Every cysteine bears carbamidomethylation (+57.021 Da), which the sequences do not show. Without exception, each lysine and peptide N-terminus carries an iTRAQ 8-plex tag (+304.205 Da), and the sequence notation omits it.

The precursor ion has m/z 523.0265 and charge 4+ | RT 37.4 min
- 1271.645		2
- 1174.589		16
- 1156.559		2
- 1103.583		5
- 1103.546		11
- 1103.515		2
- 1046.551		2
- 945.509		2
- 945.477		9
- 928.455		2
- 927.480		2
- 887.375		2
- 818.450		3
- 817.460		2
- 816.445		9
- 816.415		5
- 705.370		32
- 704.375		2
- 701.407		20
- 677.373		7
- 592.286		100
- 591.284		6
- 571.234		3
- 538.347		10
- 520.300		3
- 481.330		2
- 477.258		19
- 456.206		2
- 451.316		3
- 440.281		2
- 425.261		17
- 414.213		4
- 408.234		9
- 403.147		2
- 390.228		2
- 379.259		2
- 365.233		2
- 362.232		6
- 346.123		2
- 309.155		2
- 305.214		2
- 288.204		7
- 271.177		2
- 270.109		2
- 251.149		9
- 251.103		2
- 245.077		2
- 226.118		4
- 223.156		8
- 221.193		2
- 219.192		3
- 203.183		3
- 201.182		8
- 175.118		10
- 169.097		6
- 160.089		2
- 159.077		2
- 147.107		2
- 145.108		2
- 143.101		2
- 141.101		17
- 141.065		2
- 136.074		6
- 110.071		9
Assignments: y1 at 175.12, y2 at 288.20, y3 at 425.26, y4 at 538.35, y5 at 701.41, y6 at 816.45, y7 at 945.48, y9 at 1103.55, y10 at 1174.59, y11 at 1271.65, b1 at 362.23, b2 at 477.26, b3 at 592.29, b4 at 705.37, b5 at 818.45, y2-NH3 at 271.18, y3-NH3 at 408.23, y7-H2O at 927.48, y7-NH3 at 928.46, y10-H2O at 1156.56, a4 at 677.37, GT-H2O internal at 141.07, PA-CO internal at 141.10, GT internal at 159.08, PA internal at 169.10, IH-CO internal at 223.16, PAG internal at 226.12, ED internal at 245.08, IH internal at 251.15, TED internal at 346.12, GTED internal at 403.15, YIH internal at 414.21, PAGTE internal at 456.21, PAGTED internal at 571.23, imm H at 110.07, imm Y at 136.07, intact tag at 305.21
What it could be:
1. GDDLLPAGTEDYIHIR 0.99
Modifications: only the fixed ones
Molecular formula: C85[13C]7H145N24[15N]O30
Calculated mass: 2088.0794 Da
Intensity explained: 84%
Neutral mass: 2088.077 Da
Residues the ladder does not order: G8-T9

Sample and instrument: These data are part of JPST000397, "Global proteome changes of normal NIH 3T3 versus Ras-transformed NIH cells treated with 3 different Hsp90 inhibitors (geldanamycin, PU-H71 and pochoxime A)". Source organism: Mus musculus. Sample conditions: material: cultured fibroblast cells; time: 24 h treatment; medium: DMEM with 10% fetal bovine serum; mixed in run: normal NIH-3T3 and Ras-transformed NIH-3T3 cells treated with vehicle (DMSO), geldanamycin, PU-H71 or pochoxime A. The sample was digested using trypsin. Run on TripleTOF 5600.